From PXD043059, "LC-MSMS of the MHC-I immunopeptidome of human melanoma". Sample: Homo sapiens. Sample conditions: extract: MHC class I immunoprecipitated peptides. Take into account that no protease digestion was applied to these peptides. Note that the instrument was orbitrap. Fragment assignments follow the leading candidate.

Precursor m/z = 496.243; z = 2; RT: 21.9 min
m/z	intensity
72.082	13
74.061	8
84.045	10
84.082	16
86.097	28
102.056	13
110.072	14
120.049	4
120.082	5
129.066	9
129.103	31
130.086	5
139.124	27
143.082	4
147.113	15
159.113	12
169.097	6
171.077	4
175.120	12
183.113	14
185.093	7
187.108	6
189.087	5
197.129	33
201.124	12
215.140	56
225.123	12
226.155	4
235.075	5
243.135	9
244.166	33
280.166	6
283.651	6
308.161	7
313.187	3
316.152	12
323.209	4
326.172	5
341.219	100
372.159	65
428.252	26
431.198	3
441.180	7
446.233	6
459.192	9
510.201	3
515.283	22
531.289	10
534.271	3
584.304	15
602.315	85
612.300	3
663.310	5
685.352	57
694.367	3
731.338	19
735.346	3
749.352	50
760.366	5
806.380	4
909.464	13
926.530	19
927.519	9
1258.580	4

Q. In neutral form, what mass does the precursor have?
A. 990.471 Da, i.e. (m/z − 1.00728) × 2.

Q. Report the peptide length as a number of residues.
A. Number of residues: 9.

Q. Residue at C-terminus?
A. Lysine, written K.

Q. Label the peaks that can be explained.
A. {"y1": 147.113, "y2": 244.166, "y3": 341.219, "y4": 428.252, "y5": 515.283, "y6": 602.315, "y7": 749.352, "b2": 243.135, "y1-H2O": 129.103, "y1-NH3": 130.086, "y2-H2O": 226.155, "y3-H2O": 323.209, "y6-H2O": 584.304, "y7-CH4SO": 685.352, "y7-H2O": 731.338, "b2-H2O": 225.123, "b3-CH4SO": 326.172, "b3-H2O": 372.159, "b4-H2O": 459.192, "a1": 102.056, "a2": 215.140, "int SP": 185.093, "int M[Oxidation]S": 235.075, "imm(E-H2O)": 84.045, "imm(K-NH3)": 84.082, "imm(L/I)": 86.097}

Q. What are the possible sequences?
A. {"EIM[Oxidation]SSSPPK": "99%"}